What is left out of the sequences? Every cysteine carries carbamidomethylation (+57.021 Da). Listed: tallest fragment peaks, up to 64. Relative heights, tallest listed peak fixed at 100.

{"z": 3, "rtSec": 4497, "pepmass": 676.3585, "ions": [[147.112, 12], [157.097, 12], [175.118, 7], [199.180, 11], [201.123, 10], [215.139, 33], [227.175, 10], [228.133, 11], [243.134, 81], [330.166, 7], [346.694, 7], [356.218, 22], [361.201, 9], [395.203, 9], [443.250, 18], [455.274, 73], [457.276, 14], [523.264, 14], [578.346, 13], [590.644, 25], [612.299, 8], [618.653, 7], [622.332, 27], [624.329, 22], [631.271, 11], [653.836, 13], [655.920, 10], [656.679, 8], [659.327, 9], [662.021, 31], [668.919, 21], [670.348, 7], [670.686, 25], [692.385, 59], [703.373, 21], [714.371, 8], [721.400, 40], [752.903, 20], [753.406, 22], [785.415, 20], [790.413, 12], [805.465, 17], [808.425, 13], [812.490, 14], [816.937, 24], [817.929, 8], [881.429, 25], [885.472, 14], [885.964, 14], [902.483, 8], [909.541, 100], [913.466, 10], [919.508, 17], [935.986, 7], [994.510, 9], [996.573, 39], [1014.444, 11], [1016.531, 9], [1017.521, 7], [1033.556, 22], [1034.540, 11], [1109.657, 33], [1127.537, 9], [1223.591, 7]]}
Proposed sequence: [+43.0058]-LTHQVVCINNINFQRK
Certainty: 99%
Next best: none
Mods: carbamylation on the N-terminus; Formula: C87H143N29O25S; Calculated mass: 2026.0531 Da; Matched intensity: 43%; Cleavages seen: 13 of 15; From protein: Transcription initiation factor TFIID subunit 2 (TAF2, Q6P1X5); Neutral mass: 2026.054 Da
What each peak is:
147.112: y1
578.346: y4
692.385: y5
346.694: y5^2
805.465: y6
919.508: y7
1033.556: y8
653.836: y10^2
703.373: y11^2
752.903: y12^2
816.937: y13^2
885.472: y14^2
590.644: y14^3
935.986: y15^2
624.329: y15^3
157.097: b1
395.203: b3
523.264: b4
622.332: b5
721.400: b6
361.201: b6^2
881.429: b7
994.510: b8
902.483: y7-NH3
1016.531: y8-NH3
808.425: y13-NH3^2
659.327: b11-H2O^2
670.348: precursor-H2O^3
670.686: precursor-NH3^3
753.406: y12^2 M+1

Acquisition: The origin of the sample is Homo sapiens. The sample: strain: U2OS; treatment: hydroxyurea; time: 24 h; extract: His10-SUMO-2 conjugate purification (denaturing). Digested with trypsin. The data were collected using HCD fragmentation.